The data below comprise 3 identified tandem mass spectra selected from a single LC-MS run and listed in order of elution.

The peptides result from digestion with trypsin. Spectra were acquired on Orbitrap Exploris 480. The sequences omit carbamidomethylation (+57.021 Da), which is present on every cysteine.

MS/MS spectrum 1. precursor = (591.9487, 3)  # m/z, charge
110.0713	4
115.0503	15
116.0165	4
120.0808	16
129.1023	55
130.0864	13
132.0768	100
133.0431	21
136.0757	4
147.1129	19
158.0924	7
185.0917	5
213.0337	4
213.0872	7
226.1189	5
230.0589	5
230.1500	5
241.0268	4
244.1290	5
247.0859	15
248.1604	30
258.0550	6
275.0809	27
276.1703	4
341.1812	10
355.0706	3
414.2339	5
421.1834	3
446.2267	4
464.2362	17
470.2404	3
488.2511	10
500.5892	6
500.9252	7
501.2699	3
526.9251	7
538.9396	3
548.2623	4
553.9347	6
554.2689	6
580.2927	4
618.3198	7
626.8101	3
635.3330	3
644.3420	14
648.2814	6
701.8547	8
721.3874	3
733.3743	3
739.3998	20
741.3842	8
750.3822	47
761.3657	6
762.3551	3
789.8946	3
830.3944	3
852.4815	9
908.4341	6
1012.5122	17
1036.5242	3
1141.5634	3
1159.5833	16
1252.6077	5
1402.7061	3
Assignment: NCPDKFCLFKSETK
Probability correct: 99%
Peak identities:
110.0713	4 = unassigned
115.0503	15 = unassigned
116.0165	4 = unassigned
120.0808	16 = Imm-F
129.1023	55 = y1-H2O+
130.0864	13 = y1-NH3+
132.0768	100 = unassigned
133.0431	21 = Imm-C(cam)
136.0757	4 = unassigned
147.1129	19 = y1+
158.0924	7 = unassigned
185.0917	5 = PD-CO internal
213.0337	4 = unassigned
213.0872	7 = PD internal
226.1189	5 = unassigned
230.0589	5 = unassigned
230.1500	5 = y2-H2O+
241.0268	4 = unassigned
244.1290	5 = DK internal
247.0859	15 = a2+
248.1604	30 = y2+
258.0550	6 = b2-NH3+
275.0809	27 = b2+
276.1703	4 = KF internal
341.1812	10 = PDK internal
355.0706	3 = unassigned
414.2339	5 = unassigned
421.1834	3 = unassigned
446.2267	4 = y4-H2O+
464.2362	17 = y4+
470.2404	3 = unassigned
488.2511	10 = PDKF internal
500.5892	6 = y12+++
500.9252	7 = y12+++ M+1
501.2699	3 = unassigned
526.9251	7 = unassigned
538.9396	3 = unassigned
548.2623	4 = unassigned
553.9347	6 = y13+++
554.2689	6 = y13+++ M+1
580.2927	4 = y9++
618.3198	7 = unassigned
626.8101	3 = unassigned
635.3330	3 = y10-H2O++
644.3420	14 = y10++
648.2814	6 = PDKFC internal
701.8547	8 = y11++
721.3874	3 = y6-H2O+
733.3743	3 = unassigned
739.3998	20 = y6+
741.3842	8 = unassigned
750.3822	47 = y12++
761.3657	6 = PDKFCL internal
762.3551	3 = unassigned
789.8946	3 = unassigned
830.3944	3 = y13++
852.4815	9 = y7+
908.4341	6 = unassigned
1012.5122	17 = y8+
1036.5242	3 = unassigned
1141.5634	3 = y9-H2O+
1159.5833	16 = y9+
1252.6077	5 = unassigned
1402.7061	3 = y11+

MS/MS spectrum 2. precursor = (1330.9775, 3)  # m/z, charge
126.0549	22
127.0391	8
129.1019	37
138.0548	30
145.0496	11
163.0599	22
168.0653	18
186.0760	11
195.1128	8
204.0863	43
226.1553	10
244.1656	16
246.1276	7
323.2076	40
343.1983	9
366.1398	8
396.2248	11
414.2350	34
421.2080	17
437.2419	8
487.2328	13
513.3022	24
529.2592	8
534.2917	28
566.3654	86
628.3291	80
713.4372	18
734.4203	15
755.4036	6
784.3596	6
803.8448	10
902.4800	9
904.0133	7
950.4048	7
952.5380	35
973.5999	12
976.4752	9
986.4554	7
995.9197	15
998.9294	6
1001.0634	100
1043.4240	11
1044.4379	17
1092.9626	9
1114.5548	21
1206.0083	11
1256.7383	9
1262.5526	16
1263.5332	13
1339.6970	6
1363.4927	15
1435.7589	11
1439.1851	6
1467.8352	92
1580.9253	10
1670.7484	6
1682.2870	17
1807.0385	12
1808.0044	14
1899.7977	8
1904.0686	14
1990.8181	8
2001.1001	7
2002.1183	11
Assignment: VDKAVDPTCKPSPCDCCPPPELPGGPSVFIFPPKPK
Probability correct: 90%
Peak identities:
126.0549	22 = unassigned
127.0391	8 = unassigned
129.1019	37 = y1-H2O+
138.0548	30 = unassigned
145.0496	11 = unassigned
163.0599	22 = unassigned
168.0653	18 = unassigned
186.0760	11 = unassigned
195.1128	8 = PP internal
204.0863	43 = unassigned
226.1553	10 = y2-H2O+
244.1656	16 = y2+
246.1276	7 = unassigned
323.2076	40 = PPK internal
343.1983	9 = b3+
366.1398	8 = unassigned
396.2248	11 = b4-H2O+
414.2350	34 = b4+
421.2080	17 = PPPE internal
437.2419	8 = PPEL internal
487.2328	13 = PTCK internal
513.3022	24 = b5+
529.2592	8 = unassigned
534.2917	28 = PPPEL internal
566.3654	86 = y5+
628.3291	80 = b6+
713.4372	18 = y6+
734.4203	15 = y14++
755.4036	6 = unassigned
784.3596	6 = unassigned
803.8448	10 = unassigned
902.4800	9 = unassigned
904.0133	7 = y17++
950.4048	7 = unassigned
952.5380	35 = y18++
973.5999	12 = unassigned
976.4752	9 = unassigned
986.4554	7 = b9+
995.9197	15 = b17++
998.9294	6 = unassigned
1001.0634	100 = y19++
1043.4240	11 = unassigned
1044.4379	17 = b18++
1092.9626	9 = b19++
1114.5548	21 = b10+
1206.0083	11 = b21++
1256.7383	9 = y11+
1262.5526	16 = b22++
1263.5332	13 = unassigned
1339.6970	6 = unassigned
1363.4927	15 = unassigned
1435.7589	11 = unassigned
1439.1851	6 = y26++
1467.8352	92 = y14+
1580.9253	10 = y15+
1670.7484	6 = b15+
1682.2870	17 = y30++
1807.0385	12 = unassigned
1808.0044	14 = unassigned
1899.7977	8 = unassigned
1904.0686	14 = y18+
1990.8181	8 = b17+
2001.1001	7 = y19+
2002.1183	11 = y19+ M+1

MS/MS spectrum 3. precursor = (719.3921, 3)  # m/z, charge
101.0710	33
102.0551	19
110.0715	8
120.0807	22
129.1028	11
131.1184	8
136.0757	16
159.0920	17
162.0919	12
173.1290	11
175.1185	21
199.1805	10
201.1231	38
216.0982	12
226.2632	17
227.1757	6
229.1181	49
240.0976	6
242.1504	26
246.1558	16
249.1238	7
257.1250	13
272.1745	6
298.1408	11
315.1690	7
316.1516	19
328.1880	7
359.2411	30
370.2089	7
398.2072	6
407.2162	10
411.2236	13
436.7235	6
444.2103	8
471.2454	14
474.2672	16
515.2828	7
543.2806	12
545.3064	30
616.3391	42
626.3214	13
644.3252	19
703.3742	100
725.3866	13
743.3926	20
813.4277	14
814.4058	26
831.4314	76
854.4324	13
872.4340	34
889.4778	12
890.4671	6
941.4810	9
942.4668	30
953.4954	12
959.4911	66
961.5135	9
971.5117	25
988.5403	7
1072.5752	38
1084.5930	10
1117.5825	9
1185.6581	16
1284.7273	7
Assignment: VESLSQVEVILQQSAADIAR
Probability correct: 99%
Peak identities:
101.0710	33 = Imm-Q
102.0551	19 = Imm-E
110.0715	8 = unassigned
120.0807	22 = unassigned
129.1028	11 = unassigned
131.1184	8 = unassigned
136.0757	16 = unassigned
159.0920	17 = unassigned
162.0919	12 = unassigned
173.1290	11 = unassigned
175.1185	21 = y1+
199.1805	10 = IL-CO internal
201.1231	38 = a2+
216.0982	12 = SQ internal
226.2632	17 = unassigned
227.1757	6 = IL internal
229.1181	49 = b2+
240.0976	6 = unassigned
242.1504	26 = LQ internal
246.1558	16 = y2+
249.1238	7 = unassigned
257.1250	13 = QQ internal
272.1745	6 = unassigned
298.1408	11 = b3-H2O+
315.1690	7 = SQV internal
316.1516	19 = b3+
328.1880	7 = VEV internal
359.2411	30 = y3+
370.2089	7 = LQQ internal
398.2072	6 = unassigned
407.2162	10 = y8-H2O++
411.2236	13 = b4-H2O+
436.7235	6 = unassigned
444.2103	8 = SQVE internal
471.2454	14 = y9-H2O++
474.2672	16 = y4+
515.2828	7 = unassigned
543.2806	12 = unassigned
545.3064	30 = y5+
616.3391	42 = y6+
626.3214	13 = unassigned
644.3252	19 = b6+
703.3742	100 = y7+
725.3866	13 = b7-H2O+
743.3926	20 = b7+
813.4277	14 = y8-H2O+
814.4058	26 = y8-NH3+
831.4314	76 = y8+
854.4324	13 = b8-H2O+
872.4340	34 = b8+
889.4778	12 = unassigned
890.4671	6 = unassigned
941.4810	9 = y9-H2O+
942.4668	30 = y9-NH3+
953.4954	12 = b9-H2O+
959.4911	66 = y9+
961.5135	9 = unassigned
971.5117	25 = b9+
988.5403	7 = unassigned
1072.5752	38 = y10+
1084.5930	10 = b10+
1117.5825	9 = unassigned
1185.6581	16 = y11+
1284.7273	7 = y12+